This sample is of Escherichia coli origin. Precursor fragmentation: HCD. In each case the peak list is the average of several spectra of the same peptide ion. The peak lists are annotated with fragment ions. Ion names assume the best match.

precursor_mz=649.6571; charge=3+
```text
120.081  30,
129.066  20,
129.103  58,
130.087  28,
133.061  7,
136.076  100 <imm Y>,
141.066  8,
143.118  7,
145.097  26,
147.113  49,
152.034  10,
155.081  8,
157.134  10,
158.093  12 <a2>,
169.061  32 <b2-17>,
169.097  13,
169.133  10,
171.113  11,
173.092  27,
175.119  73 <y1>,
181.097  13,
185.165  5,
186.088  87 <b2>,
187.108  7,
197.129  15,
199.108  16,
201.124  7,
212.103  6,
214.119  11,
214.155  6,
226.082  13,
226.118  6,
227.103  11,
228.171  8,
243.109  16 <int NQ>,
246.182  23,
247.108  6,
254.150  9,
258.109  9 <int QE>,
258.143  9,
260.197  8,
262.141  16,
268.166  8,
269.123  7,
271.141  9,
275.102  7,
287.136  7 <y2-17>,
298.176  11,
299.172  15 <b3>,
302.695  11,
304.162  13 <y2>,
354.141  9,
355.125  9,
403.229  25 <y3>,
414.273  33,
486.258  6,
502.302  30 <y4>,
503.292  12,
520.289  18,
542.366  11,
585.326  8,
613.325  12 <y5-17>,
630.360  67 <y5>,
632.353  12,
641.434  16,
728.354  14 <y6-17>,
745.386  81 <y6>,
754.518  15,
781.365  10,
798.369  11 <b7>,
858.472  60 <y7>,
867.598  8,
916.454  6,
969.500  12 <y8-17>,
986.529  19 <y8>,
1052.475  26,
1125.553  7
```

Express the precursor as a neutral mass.
First m/z − 1.00728, then × 3: 1945.949 Da.

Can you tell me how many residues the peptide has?
Length: 16 residues.

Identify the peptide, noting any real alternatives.
GQIQENQYQLN[Deamidated]QVVER, secure, 99%